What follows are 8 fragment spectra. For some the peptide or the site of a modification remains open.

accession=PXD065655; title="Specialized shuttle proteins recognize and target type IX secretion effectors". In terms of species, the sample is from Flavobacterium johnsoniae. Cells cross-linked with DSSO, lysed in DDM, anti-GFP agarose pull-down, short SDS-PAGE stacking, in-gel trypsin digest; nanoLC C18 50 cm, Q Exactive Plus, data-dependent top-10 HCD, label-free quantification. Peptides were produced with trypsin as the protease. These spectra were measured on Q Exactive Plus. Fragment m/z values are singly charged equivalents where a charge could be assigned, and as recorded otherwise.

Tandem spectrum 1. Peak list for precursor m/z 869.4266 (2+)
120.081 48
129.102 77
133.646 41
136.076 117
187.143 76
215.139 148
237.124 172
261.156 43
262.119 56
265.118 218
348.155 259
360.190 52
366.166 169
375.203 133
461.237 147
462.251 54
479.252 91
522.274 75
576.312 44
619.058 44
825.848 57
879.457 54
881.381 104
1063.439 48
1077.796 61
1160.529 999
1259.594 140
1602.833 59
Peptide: TYTIVPEDEEVTVS[+27.9949]K [very low]; TYTIVPEDEEVT[+27.9949]VSK [very low]
Peak labels for the leading candidate: 462.251 y4, 1160.529 y10, 1259.594 y11, 265.118 b2, 366.166 b3, 479.252 b4, 129.102 y1-18, 348.155 b3-18, 461.237 b4-18, 237.124 a2, 187.143 int(TI-28), 215.139 int(TI), 136.076 Imm-Y

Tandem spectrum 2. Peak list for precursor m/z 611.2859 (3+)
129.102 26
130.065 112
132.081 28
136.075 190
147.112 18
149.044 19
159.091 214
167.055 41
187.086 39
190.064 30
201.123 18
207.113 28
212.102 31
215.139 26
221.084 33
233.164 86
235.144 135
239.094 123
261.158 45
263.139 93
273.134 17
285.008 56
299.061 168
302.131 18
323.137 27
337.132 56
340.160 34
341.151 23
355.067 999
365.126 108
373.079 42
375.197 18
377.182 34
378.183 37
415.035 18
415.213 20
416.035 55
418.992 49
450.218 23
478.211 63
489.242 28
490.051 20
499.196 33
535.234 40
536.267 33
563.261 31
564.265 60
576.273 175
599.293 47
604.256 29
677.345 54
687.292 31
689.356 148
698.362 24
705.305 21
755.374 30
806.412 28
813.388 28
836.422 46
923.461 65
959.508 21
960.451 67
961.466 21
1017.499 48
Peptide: [+57.0215]-C[+57.0215]FIGSTWSFISNNNK [medium]
Peak labels: 147.112 y1, 261.158 y2, 375.197 y3, 489.242 y4, 576.273 y5, 689.356 y6, 836.422 y7, 923.461 y8, 365.126 b2, 478.211 b3, 535.234 b4, 129.102 y1-18, 604.256 b5-18, 705.305 b6-18, 190.064 a1, 337.132 a2, 450.218 a3, 159.091 Imm-W

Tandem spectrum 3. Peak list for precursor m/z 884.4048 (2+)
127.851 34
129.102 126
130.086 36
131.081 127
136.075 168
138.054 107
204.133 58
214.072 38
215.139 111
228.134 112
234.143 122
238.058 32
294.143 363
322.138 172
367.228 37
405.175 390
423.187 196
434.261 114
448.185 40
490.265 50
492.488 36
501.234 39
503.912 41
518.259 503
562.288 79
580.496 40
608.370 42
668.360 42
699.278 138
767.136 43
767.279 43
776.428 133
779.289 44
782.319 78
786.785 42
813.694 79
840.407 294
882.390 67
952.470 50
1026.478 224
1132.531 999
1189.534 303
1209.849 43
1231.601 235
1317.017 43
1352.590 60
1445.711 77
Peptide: INSTYYE[+57.0215]GDFSSLSK [medium]
Peak labels: 234.143 y2, 434.261 y4, 668.360 y6, 840.407 y8, 1026.478 y9, 1189.534 y10, 1352.590 y11, 228.134 b2, 129.102 y1-18, 130.086 y1-17, 322.138 int(FSS), 136.075 Imm-Y

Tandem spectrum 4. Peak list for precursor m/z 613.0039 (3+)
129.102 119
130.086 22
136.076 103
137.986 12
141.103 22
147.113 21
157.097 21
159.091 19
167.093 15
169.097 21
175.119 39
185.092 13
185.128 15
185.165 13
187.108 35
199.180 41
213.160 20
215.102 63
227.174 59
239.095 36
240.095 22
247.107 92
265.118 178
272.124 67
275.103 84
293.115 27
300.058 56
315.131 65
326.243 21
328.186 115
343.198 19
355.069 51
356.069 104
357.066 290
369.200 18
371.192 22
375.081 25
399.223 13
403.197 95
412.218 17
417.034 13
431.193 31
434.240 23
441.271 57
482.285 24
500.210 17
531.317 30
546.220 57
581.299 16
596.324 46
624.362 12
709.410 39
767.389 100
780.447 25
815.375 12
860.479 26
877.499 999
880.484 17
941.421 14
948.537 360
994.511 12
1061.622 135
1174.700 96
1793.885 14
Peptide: EYGVDVLLAPALNIH[+57.0215]R [fairly high]
Chemical formula: C83H133N23O24
Taxon: Flavobacterium johnsoniae
Peak labels: 175.119 y1, 369.200 y2, 482.285 y3, 596.324 y4, 709.410 y5, 780.447 y6, 877.499 y7, 948.537 y8, 1061.622 y9, 531.317 y9^2, 1174.700 y10, 293.115 b2, 860.479 y7-17, 275.103 b2-18, 431.193 b4-18, 546.220 b5-18, 265.118 a2, 129.102 int(GV-28), 141.103 int(AP-28), 157.097 int(GV), 169.097 int(AP), 185.128 int(LA), 185.165 int(VL-28), 187.108 int(VD-28), 199.180 int(LL-28), 213.160 int(VL), 215.102 int(VD), 227.174 int(LL), 272.124 int(GVD), 326.243 int(VLL), 328.186 int(DVL), 371.192 int(GVDV), 441.271 int(DVLL), 136.076 Imm-Y

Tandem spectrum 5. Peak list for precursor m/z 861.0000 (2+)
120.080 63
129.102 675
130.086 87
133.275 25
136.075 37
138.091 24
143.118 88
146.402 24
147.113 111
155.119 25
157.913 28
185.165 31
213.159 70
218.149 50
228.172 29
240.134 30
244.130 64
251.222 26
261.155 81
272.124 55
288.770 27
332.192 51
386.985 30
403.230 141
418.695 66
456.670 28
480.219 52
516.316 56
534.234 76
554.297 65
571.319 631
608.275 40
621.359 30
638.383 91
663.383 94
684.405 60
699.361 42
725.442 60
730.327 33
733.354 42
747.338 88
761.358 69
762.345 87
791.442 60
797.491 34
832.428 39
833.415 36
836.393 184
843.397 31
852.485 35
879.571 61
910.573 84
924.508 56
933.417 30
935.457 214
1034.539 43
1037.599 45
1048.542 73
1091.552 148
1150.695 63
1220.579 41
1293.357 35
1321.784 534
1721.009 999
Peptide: [+27.9949]-SGVKPNTVLLIPAAANK [medium]; S[+27.9949]GVKPNTVLLIPAAANK [very low]
Taxon: Flavobacterium johnsoniae
Peak labels for the leading candidate: 147.113 y1, 261.155 y2, 332.192 y3, 403.230 y4, 571.319 y6, 684.405 y7, 797.491 y8, 910.573 y9, 1321.784 y13, 725.442 y14^2, 272.124 b3, 924.508 b9, 1037.599 b10, 129.102 y1-18, 130.086 y1-17, 554.297 y6-17, 244.130 a3, 852.485 precursor-17^2, 240.134 int(PAA), 638.383 int(PNTVLL)

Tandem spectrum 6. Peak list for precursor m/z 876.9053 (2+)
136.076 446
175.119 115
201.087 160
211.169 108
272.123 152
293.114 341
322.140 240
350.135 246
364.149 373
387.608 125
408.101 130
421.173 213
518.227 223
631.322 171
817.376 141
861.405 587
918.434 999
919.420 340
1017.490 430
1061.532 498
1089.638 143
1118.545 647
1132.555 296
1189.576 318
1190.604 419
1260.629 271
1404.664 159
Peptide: YEAEAATVTEAVNGD[+57.0215]R [low]; YEAEAATVTE[+57.0215]AVNGDR [very low]
Peak labels for the leading candidate: 175.119 y1, 518.227 y4, 817.376 y7, 918.434 y8, 1017.490 y9, 1118.545 y10, 1189.576 y11, 1260.629 y12, 293.114 b2, 364.149 b3, 201.087 int(EA), 272.123 int(AEA), 136.076 Imm-Y

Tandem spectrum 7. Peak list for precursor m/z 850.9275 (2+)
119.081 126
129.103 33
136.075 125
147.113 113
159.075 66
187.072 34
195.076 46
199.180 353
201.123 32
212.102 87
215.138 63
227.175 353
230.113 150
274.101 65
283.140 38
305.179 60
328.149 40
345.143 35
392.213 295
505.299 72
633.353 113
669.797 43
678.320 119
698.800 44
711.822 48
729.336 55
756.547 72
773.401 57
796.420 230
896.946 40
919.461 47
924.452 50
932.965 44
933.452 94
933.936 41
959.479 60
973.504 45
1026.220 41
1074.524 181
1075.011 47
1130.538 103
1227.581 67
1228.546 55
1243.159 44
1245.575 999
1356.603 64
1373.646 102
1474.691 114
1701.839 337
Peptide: ILTQN[+0.9840]GNYYQISGTK [fairly high]; ILTQNGN[+0.9840]YYQISGTK [very low]
Chemical formula: C75H117N19O26
Taxon: Flavobacterium johnsoniae
Peak labels for the leading candidate: 147.113 y1, 305.179 y3, 392.213 y4, 505.299 y5, 633.353 y6, 796.420 y7, 959.479 y8, 1130.538 y10, 1245.575 y11, 1373.646 y12, 1474.691 y13, 227.175 b2, 129.103 y1-18, 1227.581 y11-18, 1228.546 y11-17, 1356.603 y12-17, 678.320 y12-18^2, 729.336 y13-17^2, 199.180 a2, 159.075 int(GT), 201.123 int(IS), 212.102 int(TQ-18), 215.138 int(LT), 230.113 int(TQ), 345.143 int(TQN[+0.9840]), 136.075 Imm-Y

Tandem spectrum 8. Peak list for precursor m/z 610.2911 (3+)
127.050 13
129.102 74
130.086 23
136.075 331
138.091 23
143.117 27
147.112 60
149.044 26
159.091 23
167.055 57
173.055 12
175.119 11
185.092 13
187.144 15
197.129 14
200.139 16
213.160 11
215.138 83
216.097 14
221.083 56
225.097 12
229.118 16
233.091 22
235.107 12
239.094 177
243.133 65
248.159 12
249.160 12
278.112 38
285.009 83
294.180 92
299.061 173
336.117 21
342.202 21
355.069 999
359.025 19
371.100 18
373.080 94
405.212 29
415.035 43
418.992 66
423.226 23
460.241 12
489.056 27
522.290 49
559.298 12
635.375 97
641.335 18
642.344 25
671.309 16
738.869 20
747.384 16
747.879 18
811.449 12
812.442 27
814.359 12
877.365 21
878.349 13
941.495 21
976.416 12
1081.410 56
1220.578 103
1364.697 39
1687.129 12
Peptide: DGYESDKND[+57.0215]IIVEFK [very low]; DGYESD[+57.0215]KNDIIVEFK [very low]; DGYESDK[+57.0215]NDIIVEFK [very low]
Peak labels for the leading candidate: 147.112 y1, 294.180 y2, 423.226 y3, 522.290 y4, 635.375 y5, 1364.697 y11, 747.384 y12^2, 173.055 b2, 336.117 b3, 1081.410 b9, 129.102 y1-18, 130.086 y1-17, 405.212 y3-18, 738.869 y12-17^2, 342.202 int(IVE), 136.075 Imm-Y, 747.879 y12^2+i